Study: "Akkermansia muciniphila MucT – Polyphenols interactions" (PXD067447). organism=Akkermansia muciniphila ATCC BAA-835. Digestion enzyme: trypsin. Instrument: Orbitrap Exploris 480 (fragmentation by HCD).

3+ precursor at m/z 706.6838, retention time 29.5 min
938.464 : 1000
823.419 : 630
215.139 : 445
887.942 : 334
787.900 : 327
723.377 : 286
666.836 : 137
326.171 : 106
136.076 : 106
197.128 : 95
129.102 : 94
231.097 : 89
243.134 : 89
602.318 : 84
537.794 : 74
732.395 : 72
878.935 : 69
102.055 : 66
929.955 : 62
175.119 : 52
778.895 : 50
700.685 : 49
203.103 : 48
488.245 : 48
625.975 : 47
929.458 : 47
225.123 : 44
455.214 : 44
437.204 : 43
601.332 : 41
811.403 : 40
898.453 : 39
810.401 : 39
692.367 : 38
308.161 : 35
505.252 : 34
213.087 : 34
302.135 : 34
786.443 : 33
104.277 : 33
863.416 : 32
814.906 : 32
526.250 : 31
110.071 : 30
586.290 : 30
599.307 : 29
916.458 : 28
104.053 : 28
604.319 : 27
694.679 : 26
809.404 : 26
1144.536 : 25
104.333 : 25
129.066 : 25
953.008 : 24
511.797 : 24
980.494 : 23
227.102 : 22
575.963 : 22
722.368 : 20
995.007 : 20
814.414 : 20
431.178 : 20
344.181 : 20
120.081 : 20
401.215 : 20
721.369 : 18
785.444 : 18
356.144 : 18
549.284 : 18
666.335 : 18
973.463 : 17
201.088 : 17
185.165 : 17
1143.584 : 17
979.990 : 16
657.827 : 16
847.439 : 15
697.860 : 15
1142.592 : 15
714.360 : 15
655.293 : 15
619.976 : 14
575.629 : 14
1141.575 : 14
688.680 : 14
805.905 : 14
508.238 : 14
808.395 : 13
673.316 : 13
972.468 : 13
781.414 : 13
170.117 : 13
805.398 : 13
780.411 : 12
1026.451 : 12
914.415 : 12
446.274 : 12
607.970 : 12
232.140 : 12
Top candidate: EITEAELEEARDKVSWGR - 90%
Mods: none | Molecular formula: C90H144N26O33 | Precursor error: -4.4 ppm | From protein: ATP-dependent zinc metalloprotease FtsH (ftsH, B2UMY1) | Protein positions: 520-537 | Observed mass: 2117.030 Da
Identified fragments: {"102.055": "a1", "175.119": "y1", "201.088": "EA internal", "203.103": "TE-CO internal", "213.087": "TE-H2O internal", "215.139": "a2", "225.123": "b2-H2O", "231.097": "TE internal", "232.140": "y2", "243.134": "b2", "302.135": "TEA internal", "326.171": "b3-H2O", "344.181": "b3", "431.178": "TEAE internal", "455.214": "b4-H2O", "505.252": "y4", "526.250": "b5-H2O", "537.794": "y9^2", "602.318": "y10^2", "604.319": "y5", "625.975": "y16^3", "655.293": "b6-H2O", "657.827": "y11-H2O^2", "666.836": "y11^2", "700.685": "precursor-H2O^3", "723.377": "y12^2", "778.895": "y13-H2O^2", "787.900": "y13^2", "814.414": "y14-H2O^2", "814.906": "y14-NH3^2", "823.419": "y14^2", "847.439": "y7", "878.935": "y15-H2O^2", "887.942": "y15^2", "929.458": "y16-H2O^2", "929.955": "y16-NH3^2", "938.464": "y16^2", "972.468": "b17^2", "995.007": "y17^2"}